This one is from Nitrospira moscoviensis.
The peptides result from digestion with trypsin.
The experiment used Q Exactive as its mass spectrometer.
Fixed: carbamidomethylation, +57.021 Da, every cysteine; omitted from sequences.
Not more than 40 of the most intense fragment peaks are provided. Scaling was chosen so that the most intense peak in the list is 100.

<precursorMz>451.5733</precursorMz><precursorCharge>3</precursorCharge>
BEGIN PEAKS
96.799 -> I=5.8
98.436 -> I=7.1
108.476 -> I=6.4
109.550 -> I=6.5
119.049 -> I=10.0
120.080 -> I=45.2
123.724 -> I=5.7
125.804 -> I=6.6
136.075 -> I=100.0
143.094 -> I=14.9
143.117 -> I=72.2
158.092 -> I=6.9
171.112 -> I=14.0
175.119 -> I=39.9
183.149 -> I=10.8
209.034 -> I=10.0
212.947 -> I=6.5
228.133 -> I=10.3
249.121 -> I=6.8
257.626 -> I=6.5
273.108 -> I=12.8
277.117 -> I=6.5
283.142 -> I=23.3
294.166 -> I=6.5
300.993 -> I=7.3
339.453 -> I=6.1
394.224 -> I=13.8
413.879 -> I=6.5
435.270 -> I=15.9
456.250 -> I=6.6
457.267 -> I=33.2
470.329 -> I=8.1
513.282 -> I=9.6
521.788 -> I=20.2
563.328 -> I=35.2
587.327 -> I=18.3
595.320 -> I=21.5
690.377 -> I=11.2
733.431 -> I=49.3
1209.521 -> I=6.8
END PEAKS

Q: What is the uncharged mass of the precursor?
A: The calculation (m/z − 1.00728) × 3 returns 1351.698 Da.

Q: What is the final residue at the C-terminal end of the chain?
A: It is arginine (R).

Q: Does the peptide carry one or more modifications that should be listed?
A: None.

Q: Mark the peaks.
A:
imm F: 120.080
imm Y: 136.075
y1-NH3+: 158.092
y1+: 175.119
int(FE-CO): 249.121
int(FE): 277.117
a2+: 283.142
y5++: 294.166
int(EGLR): 456.250
y8++: 457.267
y9-NH3++: 513.282
y9++: 521.788
y5+: 587.327
y10++: 595.320

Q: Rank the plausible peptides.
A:
* YFEGLRPPAFR - very high
Probable second peptide in the scan: GLGIQFLR/2 at m/z 452.27, with b2+ 171.112, b3+ 228.133, y3+ 435.270, y4+ 563.328, y6+ 733.431